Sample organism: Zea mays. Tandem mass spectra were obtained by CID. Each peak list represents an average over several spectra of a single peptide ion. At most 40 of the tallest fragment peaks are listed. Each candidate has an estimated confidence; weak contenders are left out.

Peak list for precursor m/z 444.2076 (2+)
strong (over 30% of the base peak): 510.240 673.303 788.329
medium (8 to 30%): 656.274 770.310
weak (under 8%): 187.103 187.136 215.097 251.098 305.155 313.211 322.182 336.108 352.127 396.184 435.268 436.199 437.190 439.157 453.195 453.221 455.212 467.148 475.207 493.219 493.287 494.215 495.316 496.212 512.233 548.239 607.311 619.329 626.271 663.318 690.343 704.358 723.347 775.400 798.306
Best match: VDYGMFR
Confidence in the match: 0.99
Close rivals: none found
Formula: C40H58N10O11S
Matched intensity: 84%
Bond coverage: 5 of 6
Order taken from the database: F6-R7
Peak annotations: 187.103 [a2], 215.097 [b2], 305.155 [y2-NH3], 322.182 [y2], 336.108 [internal DYG], 352.127 [internal YGM], 436.199 [y3-NH3], 453.221 [y3], 467.148 [internal DYGM], 493.219 [y4-NH3], 494.215 [y4-NH3 M+1], 510.240 [y4], 656.274 [y5-NH3], 673.303 [y5], 770.310 [y6-H2O], 788.329 [y6]